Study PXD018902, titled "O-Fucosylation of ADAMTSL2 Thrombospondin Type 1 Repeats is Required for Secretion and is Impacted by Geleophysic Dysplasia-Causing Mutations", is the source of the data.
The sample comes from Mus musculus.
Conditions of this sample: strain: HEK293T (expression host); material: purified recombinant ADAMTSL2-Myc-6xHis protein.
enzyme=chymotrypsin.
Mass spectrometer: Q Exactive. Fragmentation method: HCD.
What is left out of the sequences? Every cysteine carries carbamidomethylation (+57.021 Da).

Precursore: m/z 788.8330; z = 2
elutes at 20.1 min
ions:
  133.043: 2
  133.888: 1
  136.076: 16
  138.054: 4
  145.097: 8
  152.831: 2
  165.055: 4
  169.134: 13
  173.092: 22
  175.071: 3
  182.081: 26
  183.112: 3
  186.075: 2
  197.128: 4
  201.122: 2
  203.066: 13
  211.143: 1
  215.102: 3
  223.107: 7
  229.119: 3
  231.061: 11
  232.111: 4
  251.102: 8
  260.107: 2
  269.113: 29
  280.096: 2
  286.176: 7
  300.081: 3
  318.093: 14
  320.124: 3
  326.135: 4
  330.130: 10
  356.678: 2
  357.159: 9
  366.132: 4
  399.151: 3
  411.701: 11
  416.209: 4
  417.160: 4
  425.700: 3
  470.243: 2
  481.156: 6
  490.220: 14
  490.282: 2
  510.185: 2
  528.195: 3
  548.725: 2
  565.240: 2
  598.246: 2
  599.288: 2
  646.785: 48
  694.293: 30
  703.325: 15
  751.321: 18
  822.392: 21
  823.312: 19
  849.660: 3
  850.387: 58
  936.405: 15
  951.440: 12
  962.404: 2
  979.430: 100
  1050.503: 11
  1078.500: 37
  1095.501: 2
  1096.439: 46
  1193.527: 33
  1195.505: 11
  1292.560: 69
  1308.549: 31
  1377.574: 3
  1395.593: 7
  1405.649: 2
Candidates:
1) CVRYDGVEVDDSY, 99%
Molecular formula: C66H97N17O26S | Calculated monoisotopic mass: 1575.6511 Da | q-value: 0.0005 | From protein: ADAMTS-like protein 2 (Adamtsl2, Q7TSK7) | Species: Mus musculus | Observed mass: 1575.651 Da
Peak annotations:
ion	m/z
a(1)	133.043
immonium Y	136.076
int(DS-CO)	175.071
y(1)	182.081
int(VE-CO)	201.122
int(DS)	203.066
int(VD)	215.102
int(VE)	229.119
int(DD)	231.061
a(2)	232.111
y(2)-H2O	251.102
b(2)	260.107
y(2)	269.113
int(DDS-H2O)	300.081
int(DDS)	318.093
int(VDD)	330.130
y(3)-H2O	366.132
b(3)	416.209
int(VDDS)	417.160
b(7)^2	425.700
y(4)-H2O	481.156
b(8)^2	490.220
b(5)	694.293
b(6)	751.321
a(7)	822.392
b(7)	850.387
a(8)	951.440
b(8)-NH3	962.404
b(8)	979.430
a(9)	1050.503
b(9)	1078.500
b(10)	1193.527
b(11)	1308.549
b(12)-H2O	1377.574
b(12)	1395.593